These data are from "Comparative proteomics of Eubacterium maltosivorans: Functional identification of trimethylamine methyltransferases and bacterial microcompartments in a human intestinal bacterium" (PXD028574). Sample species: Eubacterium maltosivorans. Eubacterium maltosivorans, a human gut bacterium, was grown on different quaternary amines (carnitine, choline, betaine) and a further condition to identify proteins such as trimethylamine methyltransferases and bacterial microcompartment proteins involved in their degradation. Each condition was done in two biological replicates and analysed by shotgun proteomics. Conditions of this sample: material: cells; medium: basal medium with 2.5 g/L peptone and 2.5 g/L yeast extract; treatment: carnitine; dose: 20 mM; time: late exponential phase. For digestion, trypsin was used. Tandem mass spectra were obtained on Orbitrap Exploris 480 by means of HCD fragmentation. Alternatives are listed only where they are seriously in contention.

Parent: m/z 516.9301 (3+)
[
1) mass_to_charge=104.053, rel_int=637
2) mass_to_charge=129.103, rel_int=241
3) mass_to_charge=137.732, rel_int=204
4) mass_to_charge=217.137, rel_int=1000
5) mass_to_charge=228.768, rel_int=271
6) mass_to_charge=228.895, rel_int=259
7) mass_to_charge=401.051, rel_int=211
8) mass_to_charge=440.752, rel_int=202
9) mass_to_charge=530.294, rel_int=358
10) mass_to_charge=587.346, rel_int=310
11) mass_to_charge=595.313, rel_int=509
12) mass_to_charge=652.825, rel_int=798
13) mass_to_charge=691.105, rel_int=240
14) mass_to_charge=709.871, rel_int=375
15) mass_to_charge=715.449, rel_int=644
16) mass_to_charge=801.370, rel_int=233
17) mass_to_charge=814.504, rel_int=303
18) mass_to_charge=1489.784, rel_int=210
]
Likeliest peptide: MIDMDEVKEIGLR
Reliability: 0.90
Molecular formula: C65H113N17O22S2; Intensity explained: 60%; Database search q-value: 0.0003; Protein match: ATP-dependent protease ATPase subunit HslU (CPZ25_004790, A0A2A5TG64); Organism: Eubacterium maltosivorans; Neutral mass: 1547.768 Da; Order taken from the database: M1-I2, M4-E6, E9-R13
Fragment ions:
[
1) mass_to_charge=104.053, rel_int=637, annotation=imm. M
2) mass_to_charge=129.103, rel_int=241, annotation=none
3) mass_to_charge=137.732, rel_int=204, annotation=none
4) mass_to_charge=217.137, rel_int=1000, annotation=a2
5) mass_to_charge=228.768, rel_int=271, annotation=none
6) mass_to_charge=228.895, rel_int=259, annotation=none
7) mass_to_charge=401.051, rel_int=211, annotation=none
8) mass_to_charge=440.752, rel_int=202, annotation=none
9) mass_to_charge=530.294, rel_int=358, annotation=none
10) mass_to_charge=587.346, rel_int=310, annotation=y5
11) mass_to_charge=595.313, rel_int=509, annotation=y10(2+)
12) mass_to_charge=652.825, rel_int=798, annotation=y11(2+)
13) mass_to_charge=691.105, rel_int=240, annotation=none
14) mass_to_charge=709.871, rel_int=375, annotation=none
15) mass_to_charge=715.449, rel_int=644, annotation=y6
16) mass_to_charge=801.370, rel_int=233, annotation=none
17) mass_to_charge=814.504, rel_int=303, annotation=y7
18) mass_to_charge=1489.784, rel_int=210, annotation=none
]